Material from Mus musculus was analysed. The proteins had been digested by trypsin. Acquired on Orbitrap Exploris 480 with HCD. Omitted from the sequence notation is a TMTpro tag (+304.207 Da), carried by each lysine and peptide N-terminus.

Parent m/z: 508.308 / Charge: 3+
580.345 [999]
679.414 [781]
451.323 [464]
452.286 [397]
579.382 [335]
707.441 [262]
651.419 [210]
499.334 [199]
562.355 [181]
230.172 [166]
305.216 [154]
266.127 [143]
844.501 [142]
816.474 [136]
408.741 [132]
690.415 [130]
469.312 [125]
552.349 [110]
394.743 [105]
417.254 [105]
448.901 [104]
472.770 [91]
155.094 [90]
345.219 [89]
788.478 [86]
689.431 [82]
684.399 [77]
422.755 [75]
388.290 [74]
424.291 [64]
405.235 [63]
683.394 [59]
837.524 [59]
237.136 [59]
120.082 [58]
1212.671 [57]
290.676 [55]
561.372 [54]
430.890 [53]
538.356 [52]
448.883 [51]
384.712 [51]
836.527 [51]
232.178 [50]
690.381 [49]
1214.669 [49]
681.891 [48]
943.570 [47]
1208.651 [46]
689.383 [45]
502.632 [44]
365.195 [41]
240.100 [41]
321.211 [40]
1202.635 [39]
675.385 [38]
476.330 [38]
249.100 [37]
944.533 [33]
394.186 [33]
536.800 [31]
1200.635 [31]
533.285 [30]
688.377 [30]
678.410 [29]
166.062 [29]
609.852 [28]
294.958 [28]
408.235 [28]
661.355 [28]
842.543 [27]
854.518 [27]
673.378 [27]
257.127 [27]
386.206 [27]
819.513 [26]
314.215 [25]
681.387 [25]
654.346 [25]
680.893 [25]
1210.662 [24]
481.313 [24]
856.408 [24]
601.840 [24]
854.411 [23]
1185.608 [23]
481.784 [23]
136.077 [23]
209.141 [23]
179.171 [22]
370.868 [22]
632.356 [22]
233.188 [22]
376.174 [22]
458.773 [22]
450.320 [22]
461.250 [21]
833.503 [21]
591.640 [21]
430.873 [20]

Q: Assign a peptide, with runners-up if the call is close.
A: FQVHQQK
Confidence: 99%

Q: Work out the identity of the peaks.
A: 120.082 = immonium F; 209.141 = int. VH-CO; 237.136 = int. VH; 257.127 = int. QQ; 266.127 = int. HQ; 305.216 = intact tag; 365.195 = int. QVH; 394.186 = int. HQQ; 408.741 = b4 2+; 422.755 = y4 2+; 424.291 = a1; 451.323 = y1; 452.286 = b1; 472.770 = b5 2+; 502.632 = precursor-NH3 3+; 536.800 = b6 2+; 552.349 = a2; 561.372 = y2-H2O; 562.355 = y2-NH3; 579.382 = y2; 580.345 = b2; 651.419 = a3; 679.414 = b3; 689.431 = y3-H2O; 690.415 = y3-NH3; 707.441 = y3; 788.478 = a4; 816.474 = b4; 844.501 = y4; 943.570 = y5; 944.533 = b5

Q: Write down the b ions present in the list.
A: b1, b2, b3, b4, b5 and b6.

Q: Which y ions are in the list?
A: y1, y2, y3, y4 and y5.